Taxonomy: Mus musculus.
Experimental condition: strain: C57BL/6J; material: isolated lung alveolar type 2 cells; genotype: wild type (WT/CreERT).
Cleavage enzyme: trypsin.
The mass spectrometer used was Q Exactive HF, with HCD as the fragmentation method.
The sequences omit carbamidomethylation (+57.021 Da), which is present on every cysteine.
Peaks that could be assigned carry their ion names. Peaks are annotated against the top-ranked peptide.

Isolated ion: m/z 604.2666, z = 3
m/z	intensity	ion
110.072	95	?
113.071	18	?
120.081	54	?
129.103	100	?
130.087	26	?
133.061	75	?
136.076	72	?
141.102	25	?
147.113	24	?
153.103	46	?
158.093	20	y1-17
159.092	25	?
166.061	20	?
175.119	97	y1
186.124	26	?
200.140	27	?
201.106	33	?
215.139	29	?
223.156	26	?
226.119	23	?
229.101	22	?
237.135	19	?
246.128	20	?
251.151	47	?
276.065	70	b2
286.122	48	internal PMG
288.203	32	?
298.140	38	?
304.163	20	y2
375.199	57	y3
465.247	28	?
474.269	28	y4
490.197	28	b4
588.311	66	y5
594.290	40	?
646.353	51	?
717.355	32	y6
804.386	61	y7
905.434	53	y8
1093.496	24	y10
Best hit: DCLTPMGMTSENVAER
Confidence: 99%
PTMs: only the fixed ones; Elemental formula: C71H119N21O28S3; Precursor error: +4.6 ppm; Share of listed intensity explained: 37%; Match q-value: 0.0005; Precursor neutral mass: 1809.778 Da